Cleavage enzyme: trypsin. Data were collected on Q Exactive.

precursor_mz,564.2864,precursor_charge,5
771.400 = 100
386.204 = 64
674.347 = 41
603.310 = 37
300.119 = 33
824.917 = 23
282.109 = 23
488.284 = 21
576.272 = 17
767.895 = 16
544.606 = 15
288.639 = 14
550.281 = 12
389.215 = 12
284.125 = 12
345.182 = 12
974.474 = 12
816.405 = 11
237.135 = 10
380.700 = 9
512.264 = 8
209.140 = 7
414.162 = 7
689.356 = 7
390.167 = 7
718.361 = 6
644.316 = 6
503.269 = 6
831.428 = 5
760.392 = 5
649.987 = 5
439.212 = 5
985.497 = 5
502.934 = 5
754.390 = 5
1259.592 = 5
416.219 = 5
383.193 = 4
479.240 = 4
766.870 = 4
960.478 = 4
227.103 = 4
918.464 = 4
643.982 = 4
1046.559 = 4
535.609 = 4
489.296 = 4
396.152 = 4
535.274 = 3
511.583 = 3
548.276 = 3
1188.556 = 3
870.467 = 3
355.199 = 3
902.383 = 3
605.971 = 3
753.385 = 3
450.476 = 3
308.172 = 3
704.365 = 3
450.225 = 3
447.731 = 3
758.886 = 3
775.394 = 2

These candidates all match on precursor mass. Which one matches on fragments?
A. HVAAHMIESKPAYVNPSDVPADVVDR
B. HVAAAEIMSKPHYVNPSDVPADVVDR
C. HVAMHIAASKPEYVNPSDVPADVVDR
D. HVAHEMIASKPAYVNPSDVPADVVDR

C
Count the b and y ions that match: 20 for A, 18 for B, 29 for C and 18 for D.

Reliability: secure, 99%
Explained peaks: y3 = 389.22, y4 = 488.28, y5 = 603.31, y6 = 674.35, y7 = 771.40, y7++ = 386.20, y8 = 870.47, y9 = 985.50, b2 = 237.14, b3 = 308.17, b4 = 439.21, b5 = 576.27, b5++ = 288.64, b6 = 689.36, b6++ = 345.18, b7 = 760.39, b7++ = 380.70, b8 = 831.43, b8++ = 416.22, b9 = 918.46, b10 = 1046.56, b13++ = 718.36, b13+++ = 479.24, b14++ = 767.90, b14+++ = 512.26, b15++ = 824.92, b15+++ = 550.28, b18++ = 974.47, b18+++ = 649.99, y7-H2O = 753.39, b14-H2O++ = 758.89, b15-NH3++ = 816.41, a2 = 209.14, a5 = 548.28, int(PE) = 227.10, int(PSD-H2O) = 282.11, int(PAD) = 284.13, int(PSD) = 300.12, int(KPE) = 355.20, int(DVPA) = 383.19, int(PEY) = 390.17, int(NPSD) = 414.16, y4 13C = 489.30